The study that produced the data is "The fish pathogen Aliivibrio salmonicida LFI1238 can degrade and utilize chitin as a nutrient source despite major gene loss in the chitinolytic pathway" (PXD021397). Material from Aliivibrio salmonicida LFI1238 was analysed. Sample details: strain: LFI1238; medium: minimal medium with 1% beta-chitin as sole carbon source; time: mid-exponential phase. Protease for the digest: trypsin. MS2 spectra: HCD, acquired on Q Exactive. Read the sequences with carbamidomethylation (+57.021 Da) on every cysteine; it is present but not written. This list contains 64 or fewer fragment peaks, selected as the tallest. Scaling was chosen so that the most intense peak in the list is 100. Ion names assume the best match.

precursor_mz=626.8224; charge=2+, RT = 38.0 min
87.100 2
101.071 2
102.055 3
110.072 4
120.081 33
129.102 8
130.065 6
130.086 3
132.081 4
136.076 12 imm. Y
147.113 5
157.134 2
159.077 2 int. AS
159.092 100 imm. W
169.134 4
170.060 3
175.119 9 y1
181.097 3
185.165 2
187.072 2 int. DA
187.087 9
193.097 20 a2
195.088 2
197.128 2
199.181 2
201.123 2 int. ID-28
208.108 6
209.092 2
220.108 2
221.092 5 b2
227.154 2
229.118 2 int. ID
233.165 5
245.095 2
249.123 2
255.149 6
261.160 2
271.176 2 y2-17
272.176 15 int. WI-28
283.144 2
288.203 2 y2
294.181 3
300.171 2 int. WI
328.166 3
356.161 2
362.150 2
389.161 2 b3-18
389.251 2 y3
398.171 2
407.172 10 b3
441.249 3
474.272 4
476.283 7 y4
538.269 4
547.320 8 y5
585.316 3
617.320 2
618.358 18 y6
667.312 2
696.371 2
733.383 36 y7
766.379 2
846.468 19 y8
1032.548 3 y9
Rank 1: GYWIDAASTLR, confident, 99%
PTMs: none; Chemical formula: C57H85N15O17; Cleavages seen: 9 of 10; From protein: Aspartate-semialdehyde dehydrogenase (asd, B6EIH6); Location: 91-101; Taxon: Aliivibrio salmonicida